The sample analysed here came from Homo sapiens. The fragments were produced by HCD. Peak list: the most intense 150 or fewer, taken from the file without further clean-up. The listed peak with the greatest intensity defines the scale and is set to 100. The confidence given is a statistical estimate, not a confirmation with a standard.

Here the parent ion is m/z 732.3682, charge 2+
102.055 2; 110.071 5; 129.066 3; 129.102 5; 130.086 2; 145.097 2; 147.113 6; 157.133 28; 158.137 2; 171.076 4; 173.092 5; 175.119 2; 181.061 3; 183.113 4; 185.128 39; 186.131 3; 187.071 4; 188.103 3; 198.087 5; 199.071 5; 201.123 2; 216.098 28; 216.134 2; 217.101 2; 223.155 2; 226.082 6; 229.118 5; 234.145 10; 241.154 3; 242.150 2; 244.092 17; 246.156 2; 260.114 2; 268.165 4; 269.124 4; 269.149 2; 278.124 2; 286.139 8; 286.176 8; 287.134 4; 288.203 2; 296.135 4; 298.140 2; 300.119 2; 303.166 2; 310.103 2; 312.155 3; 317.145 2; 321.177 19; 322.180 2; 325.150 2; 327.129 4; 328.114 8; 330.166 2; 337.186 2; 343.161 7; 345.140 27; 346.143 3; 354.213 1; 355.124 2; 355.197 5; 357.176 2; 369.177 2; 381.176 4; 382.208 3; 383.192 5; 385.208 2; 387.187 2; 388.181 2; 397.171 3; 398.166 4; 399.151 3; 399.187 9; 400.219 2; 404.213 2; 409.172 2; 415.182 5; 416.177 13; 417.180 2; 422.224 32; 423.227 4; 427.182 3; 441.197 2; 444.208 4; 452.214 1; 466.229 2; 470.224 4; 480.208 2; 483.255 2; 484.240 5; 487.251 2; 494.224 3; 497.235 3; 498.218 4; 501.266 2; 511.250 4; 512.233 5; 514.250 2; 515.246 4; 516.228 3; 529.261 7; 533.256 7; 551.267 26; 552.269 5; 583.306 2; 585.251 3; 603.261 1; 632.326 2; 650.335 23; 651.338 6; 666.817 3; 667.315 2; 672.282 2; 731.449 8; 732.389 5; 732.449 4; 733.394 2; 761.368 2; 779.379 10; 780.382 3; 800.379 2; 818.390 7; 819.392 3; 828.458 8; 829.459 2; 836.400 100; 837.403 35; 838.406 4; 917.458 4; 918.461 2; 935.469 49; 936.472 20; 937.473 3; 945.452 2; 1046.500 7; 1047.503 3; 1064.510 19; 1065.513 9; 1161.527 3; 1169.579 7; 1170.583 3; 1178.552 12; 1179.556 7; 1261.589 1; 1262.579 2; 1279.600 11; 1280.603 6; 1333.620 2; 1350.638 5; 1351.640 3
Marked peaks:
| m/z | ion |
|---|---|
| 147.11 | y1 +K |
| 234.15 | y2 +S |
| 321.18 | y3 +S |
| 422.22 | y4 +T |
| 551.27 | y5 +E |
| 650.34 | y6 +V |
| 779.38 | y7 +E |
| 836.40 | y8 +G |
| 935.47 | y9 +V |
| 1064.51 | y10 +E |
| 1178.55 | y11 +N |
| 1279.60 | y12 +T |
| 1350.64 | y13 +A |
| 185.13 | b2 +IA |
| 286.18 | b3 +T |
| 400.22 | b4 +N |
| 529.26 | b5 +E |
| 129.10 | y1-H2O |
| 130.09 | y1-NH3 |
| 216.13 | y2-H2O |
| 303.17 | y3-H2O |
| 404.21 | y4-H2O |
| 533.26 | y5-H2O |
| 632.33 | y6-H2O |
| 761.37 | y7-H2O |
| 818.39 | y8-H2O |
| 917.46 | y9-H2O |
| 1046.50 | y10-H2O |
| 1161.53 | y11-NH3 |
| 1261.59 | y12-H2O |
| 1262.58 | y12-NH3 |
| 1333.62 | y13-NH3 |
| 666.82 | y13-H2O^2 |
| 268.17 | b3-H2O |
| 382.21 | b4-H2O |
| 383.19 | b4-NH3 |
| 511.25 | b5-H2O |
| 512.23 | b5-NH3 |
| 157.13 | a2 |
| 501.27 | a5 |
| 145.10 | internal-AT-CO |
| 173.09 | internal-AT |
| 187.07 | internal-GE |
| 188.10 | internal-TN-CO |
| 198.09 | internal-TN-H2O |
| 201.12 | internal-EV-CO |
| 216.10 | internal-TN |
| 226.08 | internal-NE-H2O |
| 229.12 | internal-EV |
| 244.09 | internal-NE |
| 269.12 | internal-ATN-H2O |
| 286.14 | internal-EVG |
| 287.13 | internal-ATN |
| 312.16 | internal-VET-H2O |
| 325.15 | internal-NEV-H2O |
| 327.13 | internal-TNE-H2O |
| 330.17 | internal-VET |
| 343.16 | internal-NEV |
| 345.14 | internal-TNE |
| 385.21 | internal-VGEV |
| 415.18 | internal-EVGE |
| 416.18 | internal-ATNE |
| 444.21 | internal-TNEV |
| 102.06 | immonium E |
| 158.14 | a2+i |
| 186.13 | b2+i |
| 217.10 | internal-TN+i |
| 322.18 | y3+i |
| 346.14 | internal-TNE+i |
| 417.18 | internal-ATNE+i |
| 423.23 | y4+i |
| 552.27 | y5+i |
| 651.34 | y6+i |
| 667.32 | y13-H2O^2+i |
| 780.38 | y7+i |
| 819.39 | y8-H2O+i |
| 837.40 | y8+i |
| 838.41 | y8+2i |
| 918.46 | y9-H2O+i |
| 936.47 | y9+i |
| 937.47 | y9+2i |
| 1047.50 | y10-H2O+i |
| 1065.51 | y10+i |
| 1179.56 | y11+i |
| 1280.60 | y12+i |
| 1351.64 | y13+i |
Leading candidate: IATNEVGEVETSSK
Probability: 0.99
PTMs: none | Formula: C60H102N16O26 | Calculated mass: 1462.7151 Da | Explained intensity: 80% | Bond coverage: 13 of 13 | Source protein: Titin (TTN, Q8WZ42) | Position in protein: 31533-31546 | Organism: Homo sapiens | Order not fixed by the main ion series: none